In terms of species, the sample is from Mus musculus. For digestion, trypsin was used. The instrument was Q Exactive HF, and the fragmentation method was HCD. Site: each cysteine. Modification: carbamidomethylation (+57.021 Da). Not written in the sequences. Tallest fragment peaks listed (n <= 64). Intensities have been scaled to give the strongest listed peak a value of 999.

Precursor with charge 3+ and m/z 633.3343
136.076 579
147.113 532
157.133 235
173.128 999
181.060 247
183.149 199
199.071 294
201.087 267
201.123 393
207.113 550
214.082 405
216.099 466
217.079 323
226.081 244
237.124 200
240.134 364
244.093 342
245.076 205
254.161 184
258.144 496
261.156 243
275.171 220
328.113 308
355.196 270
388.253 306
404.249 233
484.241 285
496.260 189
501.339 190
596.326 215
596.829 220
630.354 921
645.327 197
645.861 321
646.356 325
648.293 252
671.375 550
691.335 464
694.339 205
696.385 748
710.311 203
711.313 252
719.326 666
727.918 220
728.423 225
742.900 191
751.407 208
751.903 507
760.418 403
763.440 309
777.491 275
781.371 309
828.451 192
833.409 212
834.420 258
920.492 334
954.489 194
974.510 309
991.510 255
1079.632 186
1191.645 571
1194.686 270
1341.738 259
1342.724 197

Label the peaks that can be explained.
136.076 is immonium Y | 147.113 is y(1) | 216.099 is a(2) | 226.081 is b(2)-H2O | 244.093 is b(2) | 258.144 is y(2)-NH3 | 275.171 is y(2) | 388.253 is y(3) | 501.339 is y(4) | 671.375 is y(11)^2 | 727.918 is y(12)^2 | 728.423 is y(12)^2+i | 763.440 is y(13)^2 | 777.491 is y(6) | 1079.632 is y(9) | 1194.686 is y(10) | 1341.738 is y(11)

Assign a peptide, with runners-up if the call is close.
NEEAIFDSSKYIILQK
Est. probability: 0.99